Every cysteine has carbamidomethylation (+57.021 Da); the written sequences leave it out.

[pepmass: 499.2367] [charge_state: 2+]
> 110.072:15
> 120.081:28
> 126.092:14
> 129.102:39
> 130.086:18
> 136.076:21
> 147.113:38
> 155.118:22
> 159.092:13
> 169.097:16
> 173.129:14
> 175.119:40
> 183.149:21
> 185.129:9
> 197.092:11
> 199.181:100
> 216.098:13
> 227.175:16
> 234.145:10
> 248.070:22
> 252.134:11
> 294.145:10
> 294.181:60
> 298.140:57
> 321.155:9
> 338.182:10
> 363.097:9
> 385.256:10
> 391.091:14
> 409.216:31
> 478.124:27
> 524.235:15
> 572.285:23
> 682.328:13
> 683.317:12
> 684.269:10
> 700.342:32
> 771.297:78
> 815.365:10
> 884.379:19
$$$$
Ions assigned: 120.08 immonium F | 129.10 y1-H2O | 130.09 y1-NH3 | 147.11 y1 | 199.18 a2 | 227.18 b2 | 248.07 internal SC | 294.18 y2 | 363.10 internal SCD | 391.09 internal CDD | 478.12 internal SCDD | 524.24 y4 | 684.27 y5 | 771.30 y6 | 884.38 y7
Putative IDs: {"LLSCDDFK": "99%"}
Modifications: only the fixed ones
Elemental formula: C43H68N10O15S
Monoisotopic mass: 996.4586 Da
Error: +0.2 ppm
Explained intensity: 52%
Bond coverage: 6 of 7
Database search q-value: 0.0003

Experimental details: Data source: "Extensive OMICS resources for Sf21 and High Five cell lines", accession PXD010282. Species listed for the study: Spodoptera frugiperda and Trichoplusia ni. Sample conditions: strain: Sf21; material: cells; extract: tryptic peptides, high pH reversed-phase prefractionated; method: MaxQuant Andromeda peak list, HCD FTMS. The enzyme used for digestion was trypsin. Note that fragments of known charge are reported as if singly charged.